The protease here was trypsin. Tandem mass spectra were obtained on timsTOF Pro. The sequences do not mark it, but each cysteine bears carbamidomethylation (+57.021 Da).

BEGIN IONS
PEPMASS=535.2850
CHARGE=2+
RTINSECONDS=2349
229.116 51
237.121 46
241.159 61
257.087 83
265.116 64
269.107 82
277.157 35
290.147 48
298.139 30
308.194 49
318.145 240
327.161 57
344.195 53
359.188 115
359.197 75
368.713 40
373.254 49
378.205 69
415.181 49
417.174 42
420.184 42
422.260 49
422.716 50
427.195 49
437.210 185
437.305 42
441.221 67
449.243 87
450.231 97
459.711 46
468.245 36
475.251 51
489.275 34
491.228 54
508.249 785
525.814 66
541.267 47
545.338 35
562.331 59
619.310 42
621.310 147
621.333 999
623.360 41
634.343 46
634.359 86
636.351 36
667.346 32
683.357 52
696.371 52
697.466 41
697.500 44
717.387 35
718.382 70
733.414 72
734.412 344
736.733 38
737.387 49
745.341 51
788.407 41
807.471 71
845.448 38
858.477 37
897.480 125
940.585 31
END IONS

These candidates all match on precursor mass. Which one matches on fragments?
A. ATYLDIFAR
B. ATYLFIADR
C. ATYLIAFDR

(C)
Matched ions (b and y): 4 for A, 5 for B and 8 for C.

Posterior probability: 99%
Peaks accounted for: y5 = 621.33 | y4 = 508.25 | y6 = 734.41 | b3-H2O = 318.15 | y3 = 437.21 | y7 = 897.48 | b4 = 449.24 | y6-NH3^2 = 359.20 | int(TY) = 265.12 | b5 = 562.33 | y4-NH3 = 491.23 | y2 = 290.15 | int(TY-CO) = 237.12 | y3-NH3 = 420.18 | y6-NH3 = 717.39